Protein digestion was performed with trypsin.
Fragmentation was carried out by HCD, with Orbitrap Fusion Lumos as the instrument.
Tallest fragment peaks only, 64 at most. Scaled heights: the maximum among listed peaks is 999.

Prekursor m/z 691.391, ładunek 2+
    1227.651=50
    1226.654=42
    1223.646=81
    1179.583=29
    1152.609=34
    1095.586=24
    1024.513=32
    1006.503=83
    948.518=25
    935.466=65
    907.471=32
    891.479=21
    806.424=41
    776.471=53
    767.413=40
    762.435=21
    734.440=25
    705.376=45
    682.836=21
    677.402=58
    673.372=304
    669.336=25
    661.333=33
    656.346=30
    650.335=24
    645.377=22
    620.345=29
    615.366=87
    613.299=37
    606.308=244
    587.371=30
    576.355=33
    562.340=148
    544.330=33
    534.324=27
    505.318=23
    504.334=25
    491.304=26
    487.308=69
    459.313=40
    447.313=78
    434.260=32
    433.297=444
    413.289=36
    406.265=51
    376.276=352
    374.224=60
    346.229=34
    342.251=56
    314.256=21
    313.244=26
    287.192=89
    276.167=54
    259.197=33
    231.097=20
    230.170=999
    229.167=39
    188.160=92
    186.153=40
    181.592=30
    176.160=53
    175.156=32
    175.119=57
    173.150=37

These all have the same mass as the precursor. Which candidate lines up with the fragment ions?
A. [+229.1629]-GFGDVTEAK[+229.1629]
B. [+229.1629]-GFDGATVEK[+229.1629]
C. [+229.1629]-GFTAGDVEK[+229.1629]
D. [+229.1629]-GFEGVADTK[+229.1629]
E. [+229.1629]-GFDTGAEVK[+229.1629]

Answer: A
The b and y ion matches total 14 for A, 9 for B, 7 for C, 6 for D and 7 for E.

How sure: very strong, 99%
Fragment matches: 376.28 [y_1], 447.31 [y_2], 576.36 [y_3], 677.40 [y_4], 776.47 [y_5], 948.52 [y_7], 1095.59 [y_8], 287.19 [b_1], 434.26 [b_2], 606.31 [b_4], 705.38 [b_5], 806.42 [b_6], 935.47 [b_7], 1006.50 [b_8], 259.20 [a_1], 406.27 [a_2], 907.47 [a_7], 230.17 [whole tag]